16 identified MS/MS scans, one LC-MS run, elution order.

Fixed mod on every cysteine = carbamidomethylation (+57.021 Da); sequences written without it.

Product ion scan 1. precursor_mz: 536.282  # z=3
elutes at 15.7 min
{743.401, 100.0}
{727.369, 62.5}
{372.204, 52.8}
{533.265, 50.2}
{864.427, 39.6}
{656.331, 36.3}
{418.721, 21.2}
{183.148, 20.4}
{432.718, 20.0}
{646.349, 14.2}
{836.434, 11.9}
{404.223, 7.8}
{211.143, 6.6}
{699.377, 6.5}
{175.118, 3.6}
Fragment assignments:
y1 175.118
internal PI-CO 183.148
internal PI 211.143
y7++ 372.204
y4 404.223
b8++ 432.718
y5 533.265
y6 646.349
b6 656.331
a7 699.377
b7 727.369
y7 743.401
a8 836.434
b8 864.427
ID: LRAEGEAHPIEATGR
Confidence: 99%
PTMs: none; Molecular formula: C67H111N23O23; Explained intensity: 95%; Cleavages seen: 7 of 14; Observed mass: 1605.824 Da; Order not fixed by the main ion series: L1-E6, A12-G14

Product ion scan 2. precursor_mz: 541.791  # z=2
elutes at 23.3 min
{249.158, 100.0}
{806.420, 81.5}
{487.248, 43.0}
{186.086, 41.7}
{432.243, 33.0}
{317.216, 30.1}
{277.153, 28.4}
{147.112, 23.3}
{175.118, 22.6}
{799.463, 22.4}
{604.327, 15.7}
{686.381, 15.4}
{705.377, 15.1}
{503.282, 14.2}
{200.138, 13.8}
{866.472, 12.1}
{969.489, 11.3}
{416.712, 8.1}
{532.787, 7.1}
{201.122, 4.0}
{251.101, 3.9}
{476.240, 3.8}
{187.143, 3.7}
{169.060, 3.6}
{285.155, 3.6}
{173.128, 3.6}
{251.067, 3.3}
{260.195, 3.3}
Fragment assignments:
y1 147.112
a2 249.158
y2 260.195
b2 277.153
y3 317.216
y4 432.243
y9-H2O++ 476.240
y5 503.282
p-H2O++ 532.787
y6 604.327
y7 705.377
y8 806.420
y9 969.489
ID: LYTTTADGIK
Confidence: 99%
PTMs: none; Molecular formula: C48H79N11O17; Explained intensity: 64%; Cleavages seen: 9 of 9; Observed mass: 1081.567 Da; Order not fixed by the main ion series: none

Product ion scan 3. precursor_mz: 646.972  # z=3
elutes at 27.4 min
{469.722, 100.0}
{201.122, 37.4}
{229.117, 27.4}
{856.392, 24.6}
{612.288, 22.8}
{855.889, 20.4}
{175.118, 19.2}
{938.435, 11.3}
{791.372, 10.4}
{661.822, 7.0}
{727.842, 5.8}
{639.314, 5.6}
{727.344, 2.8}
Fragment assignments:
y1 175.118
a2 201.122
b2 229.117
y7++ 469.722
y10++ 612.288
y11++ 661.822
y12++ 727.344
y14++ 791.372
y15++ 855.889
y15++ 13C 856.392
y7 938.435
ID: VEEGAMVGIDPEHDRER
Confidence: 90%
PTMs: none; Molecular formula: C79H127N25O30S; Explained intensity: 96%; Cleavages seen: 7 of 16; Observed mass: 1937.894 Da; Order not fixed by the main ion series: V1-E2, G4-A5, G8-D10, P11-E16

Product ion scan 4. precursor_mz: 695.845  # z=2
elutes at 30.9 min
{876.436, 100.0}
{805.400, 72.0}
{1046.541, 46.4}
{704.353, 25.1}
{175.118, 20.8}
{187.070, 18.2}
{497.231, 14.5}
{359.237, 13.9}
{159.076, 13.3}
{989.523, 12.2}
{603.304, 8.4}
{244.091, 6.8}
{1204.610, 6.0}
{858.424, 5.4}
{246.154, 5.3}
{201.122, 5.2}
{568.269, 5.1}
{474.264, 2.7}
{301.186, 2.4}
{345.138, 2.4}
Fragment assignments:
a2 159.076
y1 175.118
b2 187.070
b3 244.091
y2 246.154
b4 345.138
y3 359.237
y4 474.264
b6-H2O 497.231
b7-H2O 568.269
y5 603.304
y6 704.353
y7 805.400
y8-H2O 858.424
y8 876.436
y9 989.523
y10 1046.541
y12 1204.610
ID: GEGTGLATTEDLAR
Confidence: 99%
PTMs: none; Molecular formula: C56H95N17O24; Explained intensity: 98%; Cleavages seen: 12 of 13; Observed mass: 1389.675 Da; Order not fixed by the main ion series: G1-E2

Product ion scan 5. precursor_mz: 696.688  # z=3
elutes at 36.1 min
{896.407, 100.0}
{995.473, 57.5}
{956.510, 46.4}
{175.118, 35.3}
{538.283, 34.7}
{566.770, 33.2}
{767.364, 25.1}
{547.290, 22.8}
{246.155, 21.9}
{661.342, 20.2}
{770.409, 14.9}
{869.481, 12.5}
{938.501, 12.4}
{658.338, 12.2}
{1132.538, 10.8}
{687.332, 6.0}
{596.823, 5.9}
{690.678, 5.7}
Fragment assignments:
y1 175.118
y2 246.155
b10-H2O++ 538.283
b10++ 547.290
y9++ 566.770
b11++ 596.823
y17+++ 658.338
b12++ 661.342
p-H2O+++ 690.678
y6 767.364
b7 770.409
b8 869.481
y7 896.407
b9-H2O 938.501
b9 956.510
y8 995.473
y9 1132.538
ID: DRGITINVSHVEYQTEAR
Confidence: 90%
PTMs: none; Molecular formula: C88H142N28O31; Explained intensity: 99%; Cleavages seen: 9 of 17; Observed mass: 2087.042 Da; Order not fixed by the main ion series: R2-N7, Y13-E16

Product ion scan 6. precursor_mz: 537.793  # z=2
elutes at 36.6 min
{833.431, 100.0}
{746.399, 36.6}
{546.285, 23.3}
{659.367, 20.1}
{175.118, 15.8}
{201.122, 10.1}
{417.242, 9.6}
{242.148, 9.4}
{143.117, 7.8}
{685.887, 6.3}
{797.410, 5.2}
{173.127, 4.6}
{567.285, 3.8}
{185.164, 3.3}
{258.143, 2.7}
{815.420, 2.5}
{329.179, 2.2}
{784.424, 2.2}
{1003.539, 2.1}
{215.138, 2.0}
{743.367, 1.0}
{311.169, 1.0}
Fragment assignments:
internal IS-CO 173.127
y1 175.118
internal IS 201.122
b3 242.148
internal GIS 258.143
b4-H2O 311.169
b4 329.179
y3 417.242
y4 546.285
y5 659.367
y6 746.399
y7-H2O 815.420
y7 833.431
y9 1003.539
ID: AGISSIEIER
Confidence: 99%
PTMs: none; Molecular formula: C45H79N13O17; Explained intensity: 88%; Cleavages seen: 7 of 9; Observed mass: 1073.571 Da; Order not fixed by the main ion series: G2-I3, I8-E9

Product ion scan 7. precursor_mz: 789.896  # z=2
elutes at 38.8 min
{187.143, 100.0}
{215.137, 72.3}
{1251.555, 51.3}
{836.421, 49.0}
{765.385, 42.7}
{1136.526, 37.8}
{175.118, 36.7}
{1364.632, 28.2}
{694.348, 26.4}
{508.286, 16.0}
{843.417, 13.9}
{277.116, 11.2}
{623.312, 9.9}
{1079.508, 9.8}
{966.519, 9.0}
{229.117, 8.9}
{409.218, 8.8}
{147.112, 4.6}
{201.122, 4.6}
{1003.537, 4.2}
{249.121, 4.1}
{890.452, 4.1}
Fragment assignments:
y1 175.118
a2 187.143
internal ID-CO 201.122
b2 215.137
internal ID 229.117
y3 409.218
y4 508.286
y5 623.312
y6 694.348
y7 765.385
y8 836.421
y10 1079.508
y11 1136.526
y12 1251.555
y13 1364.632
ID: TIIDGNEAAADVAYR
Confidence: 99%
PTMs: none; Molecular formula: C67H107N19O25; Explained intensity: 91%; Cleavages seen: 11 of 14; Observed mass: 1577.777 Da; Order not fixed by the main ion series: T1-I2, N6-E7, A13-Y14

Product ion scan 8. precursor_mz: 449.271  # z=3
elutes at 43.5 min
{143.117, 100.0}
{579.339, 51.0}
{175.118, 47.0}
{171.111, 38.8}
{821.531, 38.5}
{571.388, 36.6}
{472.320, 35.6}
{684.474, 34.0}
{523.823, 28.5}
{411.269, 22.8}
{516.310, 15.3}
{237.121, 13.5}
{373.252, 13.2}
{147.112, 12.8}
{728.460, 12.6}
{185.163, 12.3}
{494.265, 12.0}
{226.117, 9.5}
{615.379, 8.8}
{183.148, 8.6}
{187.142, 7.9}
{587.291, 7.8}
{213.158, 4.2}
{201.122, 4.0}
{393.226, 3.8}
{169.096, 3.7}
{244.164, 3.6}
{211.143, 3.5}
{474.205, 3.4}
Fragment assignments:
a2 143.117
b2 171.111
y1 175.118
internal LV-CO 185.163
internal LV 213.158
internal PQ 226.117
y3 373.252
y7++ 411.269
y4 472.320
y9++ 523.823
y5 571.388
y10-H2O++ 579.339
y6 684.474
y7 821.531
ID: GLEPQHLVVVVR
Confidence: 99%
PTMs: none; Molecular formula: C61H104N18O16; Explained intensity: 80%; Cleavages seen: 8 of 11; Observed mass: 1344.791 Da; Order not fixed by the main ion series: G1-L2, P4-Q5

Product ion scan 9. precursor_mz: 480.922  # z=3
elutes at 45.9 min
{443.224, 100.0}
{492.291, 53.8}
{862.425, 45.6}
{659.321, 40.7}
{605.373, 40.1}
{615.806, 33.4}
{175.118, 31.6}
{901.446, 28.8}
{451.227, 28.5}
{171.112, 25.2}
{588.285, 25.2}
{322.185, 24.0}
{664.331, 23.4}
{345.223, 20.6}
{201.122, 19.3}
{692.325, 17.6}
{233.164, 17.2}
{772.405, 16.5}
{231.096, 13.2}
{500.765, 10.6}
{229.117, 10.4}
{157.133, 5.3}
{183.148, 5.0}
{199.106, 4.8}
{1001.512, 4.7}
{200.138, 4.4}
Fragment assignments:
internal PT-CO 171.112
y1 175.118
a2 183.148
internal PT 199.106
internal EV-CO 201.122
internal EV 229.117
internal TE 231.096
y2 322.185
y11+++ 443.224
y3 451.227
y8++ 500.765
y4 588.285
y10++ 615.806
y5 659.321
y11++ 664.331
y6 772.405
y7 901.446
ID: IPTEVELAHEFR
Confidence: 99%
PTMs: none; Molecular formula: C65H101N17O20; Explained intensity: 68%; Cleavages seen: 10 of 11; Observed mass: 1439.744 Da; Order not fixed by the main ion series: T3-E4

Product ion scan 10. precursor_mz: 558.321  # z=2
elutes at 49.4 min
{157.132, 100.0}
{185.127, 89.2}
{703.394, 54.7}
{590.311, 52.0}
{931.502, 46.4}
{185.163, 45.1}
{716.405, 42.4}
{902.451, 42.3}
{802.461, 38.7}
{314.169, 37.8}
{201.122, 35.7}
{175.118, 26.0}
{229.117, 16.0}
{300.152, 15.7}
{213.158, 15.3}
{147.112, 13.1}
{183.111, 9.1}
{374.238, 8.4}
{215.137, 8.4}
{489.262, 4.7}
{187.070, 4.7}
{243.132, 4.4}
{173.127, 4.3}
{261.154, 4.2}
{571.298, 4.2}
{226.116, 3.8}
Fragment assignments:
y1 147.112
a2 157.132
b2 185.127
internal VL-CO 185.163
internal EV-CO 201.122
internal VL 213.158
internal LT 215.137
internal EV 229.117
internal LE 243.132
y2 261.154
b3 314.169
y3 374.238
y4 489.262
y5 590.311
y6 703.394
y7 802.461
y8 931.502
ID: ALEVLTDLNK
Confidence: 99%
PTMs: none; Molecular formula: C49H86N12O17; Explained intensity: 79%; Cleavages seen: 8 of 9; Observed mass: 1114.627 Da; Order not fixed by the main ion series: A1-L2

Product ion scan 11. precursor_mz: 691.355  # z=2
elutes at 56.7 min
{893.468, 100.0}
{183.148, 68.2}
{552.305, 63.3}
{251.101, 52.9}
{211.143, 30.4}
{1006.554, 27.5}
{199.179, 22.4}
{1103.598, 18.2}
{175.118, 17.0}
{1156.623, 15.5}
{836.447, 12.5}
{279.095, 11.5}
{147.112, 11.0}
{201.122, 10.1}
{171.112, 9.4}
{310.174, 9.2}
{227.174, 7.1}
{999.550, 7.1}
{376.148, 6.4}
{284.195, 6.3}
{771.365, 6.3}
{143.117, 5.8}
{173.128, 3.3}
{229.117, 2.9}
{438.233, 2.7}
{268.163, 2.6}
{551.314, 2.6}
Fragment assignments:
internal LG-CO 143.117
y1 147.112
internal LG 171.112
internal PL-CO 183.148
internal ID-CO 201.122
internal PL 211.143
internal ID 229.117
a2 251.101
internal PLG 268.163
b2 279.095
y2 310.174
b3 376.148
y3 438.233
y4 551.314
y10++ 552.305
y7 836.447
y8 893.468
y9 1006.554
y10 1103.598
ID: DYPLGGIDIQYK
Confidence: 99%
PTMs: none; Molecular formula: C64H96N14O20; Explained intensity: 84%; Cleavages seen: 8 of 11; Observed mass: 1380.695 Da; Order not fixed by the main ion series: D1-Y2, G6-D8

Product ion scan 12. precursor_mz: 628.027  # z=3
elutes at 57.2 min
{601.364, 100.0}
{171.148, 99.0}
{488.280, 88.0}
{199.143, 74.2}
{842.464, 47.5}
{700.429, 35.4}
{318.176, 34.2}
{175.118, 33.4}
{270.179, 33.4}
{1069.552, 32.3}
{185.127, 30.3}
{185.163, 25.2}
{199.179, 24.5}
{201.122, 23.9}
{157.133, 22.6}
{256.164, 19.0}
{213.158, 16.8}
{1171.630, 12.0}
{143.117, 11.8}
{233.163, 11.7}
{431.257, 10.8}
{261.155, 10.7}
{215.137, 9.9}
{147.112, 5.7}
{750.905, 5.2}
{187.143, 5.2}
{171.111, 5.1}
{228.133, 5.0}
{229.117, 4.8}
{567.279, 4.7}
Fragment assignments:
internal VA-CO 143.117
y1 147.112
internal AL-CO 157.133
internal VA 171.111
a2 171.148
internal AL 185.127
internal LV-CO 185.163
b2 199.143
internal DL-CO 201.122
internal LV 213.158
internal GLG 228.133
internal DL 229.117
internal ALA 256.164
y3 261.155
b3 270.179
y4 318.176
y5 431.257
y6 488.280
y7 601.364
y8 700.429
y18++ 842.464
b11 1069.552
y13 1171.630
ID: VVALAEKDGADLVIGLGGGK
Confidence: 99%
PTMs: none; Molecular formula: C83H144N22O27; Explained intensity: 89%; Cleavages seen: 11 of 19; Observed mass: 1881.059 Da; Order not fixed by the main ion series: L4-K7, D8-D11

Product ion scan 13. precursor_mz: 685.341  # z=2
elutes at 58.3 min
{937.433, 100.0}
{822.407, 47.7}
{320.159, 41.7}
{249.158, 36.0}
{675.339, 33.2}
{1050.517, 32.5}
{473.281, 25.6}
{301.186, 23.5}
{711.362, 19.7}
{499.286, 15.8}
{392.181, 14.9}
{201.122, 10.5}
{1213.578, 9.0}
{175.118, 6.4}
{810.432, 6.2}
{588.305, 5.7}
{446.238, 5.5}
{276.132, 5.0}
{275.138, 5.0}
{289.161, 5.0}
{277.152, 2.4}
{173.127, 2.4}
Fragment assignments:
y1 175.118
internal YL-CO 249.158
internal YL 277.152
y2 289.161
b3 320.159
internal YLD 392.181
y4 473.281
y5 588.305
y6 675.339
y7 822.407
y8 937.433
y9 1050.517
y10 1213.578
ID: GVYLDFSDAINR
Confidence: 99%
PTMs: none; Molecular formula: C61H92N16O20; Explained intensity: 79%; Cleavages seen: 9 of 11; Observed mass: 1368.667 Da; Order not fixed by the main ion series: G1-V2, A9-I10

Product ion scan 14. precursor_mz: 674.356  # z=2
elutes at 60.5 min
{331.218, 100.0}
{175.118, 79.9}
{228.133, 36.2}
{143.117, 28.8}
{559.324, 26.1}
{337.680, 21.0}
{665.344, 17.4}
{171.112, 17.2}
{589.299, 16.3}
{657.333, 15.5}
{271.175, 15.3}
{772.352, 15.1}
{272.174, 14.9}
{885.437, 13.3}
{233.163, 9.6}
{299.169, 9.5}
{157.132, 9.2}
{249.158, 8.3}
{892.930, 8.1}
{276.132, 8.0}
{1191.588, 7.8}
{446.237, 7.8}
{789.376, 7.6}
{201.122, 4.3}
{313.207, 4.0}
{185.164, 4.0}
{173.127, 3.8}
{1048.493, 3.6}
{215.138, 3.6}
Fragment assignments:
a2 143.117
b2 171.112
y1 175.118
b3 228.133
a4 271.175
internal GAF 276.132
b4 299.169
y2-H2O 313.207
y2 331.218
b5 446.237
b6 559.324
y10++ 589.299
y5-NH3 657.333
p-H2O++ 665.344
y6-NH3 772.352
b8 789.376
y7-NH3 885.437
ID: GLGAFLDDLDRR
Confidence: 99%
PTMs: none; Molecular formula: C58H94N18O19; Explained intensity: 81%; Cleavages seen: 8 of 11; Observed mass: 1346.697 Da; Order not fixed by the main ion series: G1-L2, L9-D10

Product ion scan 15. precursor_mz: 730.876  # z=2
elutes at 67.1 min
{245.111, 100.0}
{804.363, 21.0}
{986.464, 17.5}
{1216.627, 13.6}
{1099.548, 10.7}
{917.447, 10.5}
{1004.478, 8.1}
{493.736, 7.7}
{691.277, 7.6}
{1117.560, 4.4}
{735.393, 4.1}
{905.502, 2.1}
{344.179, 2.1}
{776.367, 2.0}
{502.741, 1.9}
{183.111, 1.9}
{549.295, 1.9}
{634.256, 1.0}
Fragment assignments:
y2 245.111
y3 344.179
b9-H2O++ 493.736
b9++ 502.741
b5 634.256
b6 691.277
a7 776.367
b7 804.363
b8 917.447
b9-H2O 986.464
b9 1004.478
b10-H2O 1099.548
b10 1117.560
b11 1216.627
ID: HAFDYGLISIVPE
Confidence: 99%
PTMs: none; Molecular formula: C69H101N15O20; Explained intensity: 95%; Cleavages seen: 7 of 12; Observed mass: 1459.737 Da; Order not fixed by the main ion series: H1-Y5, P12-E13

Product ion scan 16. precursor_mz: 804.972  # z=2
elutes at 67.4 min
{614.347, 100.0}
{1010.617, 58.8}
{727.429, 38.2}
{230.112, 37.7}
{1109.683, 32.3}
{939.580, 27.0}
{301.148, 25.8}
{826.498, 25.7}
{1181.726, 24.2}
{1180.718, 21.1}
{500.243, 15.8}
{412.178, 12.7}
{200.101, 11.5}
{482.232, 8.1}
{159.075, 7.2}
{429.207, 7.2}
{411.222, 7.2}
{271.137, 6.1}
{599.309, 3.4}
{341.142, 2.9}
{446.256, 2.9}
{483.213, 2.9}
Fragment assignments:
b2 159.075
internal AQ 200.101
b3 230.112
internal AAQ 271.137
b4 301.148
internal PALE 411.222
b5-NH3 412.178
b5 429.207
y4 446.256
b6-H2O 482.232
b6-NH3 483.213
b6 500.243
b7 599.309
y6 614.347
y7 727.429
y8 826.498
y9 939.580
y10 1010.617
y11 1109.683
y12 1180.718
y12 13C 1181.726
ID: TGAAQAVALVLPALEGK
Confidence: 99%
PTMs: none; Molecular formula: C72H125N19O22; Explained intensity: 99%; Cleavages seen: 11 of 16; Observed mass: 1607.929 Da; Order not fixed by the main ion series: T1-G2, P12-A13, L14-K17

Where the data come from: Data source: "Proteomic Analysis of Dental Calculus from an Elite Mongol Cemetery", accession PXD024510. Shotgun palaeoproteomics of ancient human dental calculus from Mongol-era elite individuals in permafrost burials was used to detect dietary proteins, especially milk proteins from yak, horse, cattle and sheep/goat. Calculus from 11 adult individuals was analysed, one run per individual, with no experimental groups. Sample details: organism: Homo sapiens; material: dental calculus (archaeological); extract: SP3 protein extraction, trypsin digest. Proteins were proteolysed with trypsin.